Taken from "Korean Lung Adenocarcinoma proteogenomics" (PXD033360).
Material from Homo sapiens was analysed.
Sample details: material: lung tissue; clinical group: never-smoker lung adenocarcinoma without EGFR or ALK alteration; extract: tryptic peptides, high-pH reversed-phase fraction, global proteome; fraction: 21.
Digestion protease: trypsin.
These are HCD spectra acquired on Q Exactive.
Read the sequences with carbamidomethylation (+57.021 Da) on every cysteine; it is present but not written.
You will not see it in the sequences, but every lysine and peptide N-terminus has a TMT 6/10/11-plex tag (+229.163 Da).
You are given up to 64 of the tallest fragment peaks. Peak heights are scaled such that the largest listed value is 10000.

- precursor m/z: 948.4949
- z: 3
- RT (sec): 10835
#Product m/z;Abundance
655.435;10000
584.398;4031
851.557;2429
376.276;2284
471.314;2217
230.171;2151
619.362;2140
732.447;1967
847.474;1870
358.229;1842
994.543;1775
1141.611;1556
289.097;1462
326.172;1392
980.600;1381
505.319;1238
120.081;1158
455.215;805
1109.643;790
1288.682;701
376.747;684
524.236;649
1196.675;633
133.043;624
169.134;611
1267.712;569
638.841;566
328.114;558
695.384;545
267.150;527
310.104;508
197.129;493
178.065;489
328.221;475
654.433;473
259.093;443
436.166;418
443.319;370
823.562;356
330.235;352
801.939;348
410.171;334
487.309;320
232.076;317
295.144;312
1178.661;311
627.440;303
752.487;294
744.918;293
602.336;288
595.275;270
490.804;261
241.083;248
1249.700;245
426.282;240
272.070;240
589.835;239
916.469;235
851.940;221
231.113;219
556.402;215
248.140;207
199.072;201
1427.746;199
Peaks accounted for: 376.276 [y1 +K], 505.319 [y2 +E], 619.362 [y3 +N], 732.447 [y4 +L], 847.474 [y5 +D], 994.543 [y6 +F], 1141.611 [y7 +F], 1288.682 [y8 +F], 358.229 [b1 +Q], 471.314 [b2 +I], 584.398 [b3 +L], 655.435 [b4 +A], 752.487 [b5 +P], 851.557 [b6 +V], 980.600 [b7 +E], 1109.643 [b8 +E], 1196.675 [b9 +S], 1267.712 [b10 +A], 1427.746 [b11 +C], 487.309 [y2-H2O], 602.336 [y3-NH3], 1178.661 [b9-H2O], 1249.700 [b10-H2O], 330.235 [a1], 443.319 [a2], 556.402 [a3], 627.440 [a4], 823.562 [a6], 169.134 [int. PV-CO], 197.129 [int. PV], 232.076 [int. AC], 241.083 [int. EE-H2O], 259.093 [int. EE], 267.150 [int. FF-CO], 289.097 [int. CQ], 295.144 [int. FF], 326.172 [int. PVE], 410.171 [int. FFD], 436.166 [int. CQF], 455.215 [int. PVEE], 120.081 [immonium F], 133.043 [immonium C(cam)], 230.171 [tag ion]
Interpretation: QILAPVEESACQFFFDLNEK
Reliability: 99%
Mods: only the fixed ones
Formula: C124[13C]8H201N27[15N]2O38S
Calculated monoisotopic mass: 2842.4617 Da
Mass error: +0.4 ppm
Explained intensity: 87%
Backbone bonds with an ion: 19 of 19
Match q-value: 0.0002
From protein: CWF19-like protein 1 (CWF19L1, Q69YN2)
Position in protein: 278-297